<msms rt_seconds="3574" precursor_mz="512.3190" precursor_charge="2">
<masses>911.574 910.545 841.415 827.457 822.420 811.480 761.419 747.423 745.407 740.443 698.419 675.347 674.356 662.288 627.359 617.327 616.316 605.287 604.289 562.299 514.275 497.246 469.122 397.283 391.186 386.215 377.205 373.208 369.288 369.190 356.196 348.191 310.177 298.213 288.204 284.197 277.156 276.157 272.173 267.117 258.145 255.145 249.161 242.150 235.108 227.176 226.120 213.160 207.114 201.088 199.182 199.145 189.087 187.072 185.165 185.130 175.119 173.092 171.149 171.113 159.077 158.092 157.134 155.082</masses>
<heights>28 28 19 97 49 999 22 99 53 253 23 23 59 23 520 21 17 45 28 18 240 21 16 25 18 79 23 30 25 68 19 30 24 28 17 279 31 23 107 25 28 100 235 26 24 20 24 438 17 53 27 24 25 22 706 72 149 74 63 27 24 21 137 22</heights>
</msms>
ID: LVAIIQNPR, 50%; IVAIIQNPR, 50%
Leucine and isoleucine cannot be told apart here.
Observed mass: 1022.623 Da
Labelled peaks under the best match: 811.480 y(7) | 185.165 a(2) | 627.359 y(5) | 213.160 b(2) | 284.197 b(3) | 740.443 y(6) | 514.275 y(4) | 175.119 y(1) | 157.134 int AI-CO | 272.173 y(2) | 255.145 y(2)-NH3 | 386.215 y(3) | 185.130 int AI | 369.190 y(3)-NH3 | 910.545 y(8) | 298.213 int AII | 199.182 int II-CO | 171.113 int VA | 242.150 int IQ | 369.288 a(4) | 397.283 b(4) | 158.092 y(1)-NH3 | 497.246 y(4)-NH3 | 227.176 int II | 356.196 int IQN

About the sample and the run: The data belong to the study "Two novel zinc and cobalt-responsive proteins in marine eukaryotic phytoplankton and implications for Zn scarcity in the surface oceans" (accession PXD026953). enzyme=trypsin. Data acquired on Q Exactive.